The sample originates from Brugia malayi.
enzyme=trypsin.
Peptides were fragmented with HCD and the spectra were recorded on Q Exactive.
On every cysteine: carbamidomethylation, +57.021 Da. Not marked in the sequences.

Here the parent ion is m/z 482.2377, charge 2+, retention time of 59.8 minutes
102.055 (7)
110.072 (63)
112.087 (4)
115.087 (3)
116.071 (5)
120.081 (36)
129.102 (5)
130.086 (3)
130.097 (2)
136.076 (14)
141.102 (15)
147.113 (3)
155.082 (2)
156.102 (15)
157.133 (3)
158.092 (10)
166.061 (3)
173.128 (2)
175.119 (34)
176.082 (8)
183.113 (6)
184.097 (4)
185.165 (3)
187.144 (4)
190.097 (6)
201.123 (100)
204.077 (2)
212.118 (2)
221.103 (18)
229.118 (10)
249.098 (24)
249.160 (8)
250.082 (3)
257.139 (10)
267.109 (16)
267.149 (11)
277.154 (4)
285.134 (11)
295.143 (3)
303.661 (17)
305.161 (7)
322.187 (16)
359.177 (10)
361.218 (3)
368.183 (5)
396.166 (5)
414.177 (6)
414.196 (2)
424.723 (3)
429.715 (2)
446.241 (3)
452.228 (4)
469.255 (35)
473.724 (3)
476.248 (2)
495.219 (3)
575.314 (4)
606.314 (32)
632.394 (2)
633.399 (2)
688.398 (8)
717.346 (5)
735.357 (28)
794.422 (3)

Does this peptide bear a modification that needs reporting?
Nope.

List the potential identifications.
DIEHFFR, probability 99%

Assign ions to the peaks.
175.119 (y1) | 322.187 (y2) | 469.255 (y3) | 606.314 (y4) | 303.661 (y4²⁺) | 735.357 (y5) | 368.183 (y5²⁺) | 424.723 (y6²⁺) | 229.118 (b2) | 495.219 (b4) | 158.092 (y1-NH3) | 305.161 (y2-NH3) | 452.228 (y3-NH3) | 717.346 (y5-H2O) | 359.177 (y5-H2O²⁺) | 201.123 (a2) | 473.724 (prec-NH3²⁺) | 249.098 (internal EH-H2O) | 257.139 (internal HF-CO) | 267.109 (internal EH) | 267.149 (internal FF-CO) | 285.134 (internal HF) | 295.143 (internal FF) | 396.166 (internal EHF-H2O) | 414.177 (internal EHF) | 102.055 (Imm-E) | 110.072 (Imm-H) | 112.087 (Imm-R-NH3) | 120.081 (Imm-F)
Likely co-fragmented peptide: YLIVDVSR/2 at m/z 482.78, with 277.154 (b2) | 361.218 (y3) | 476.248 (y4) | 575.314 (y5) | 688.398 (y6)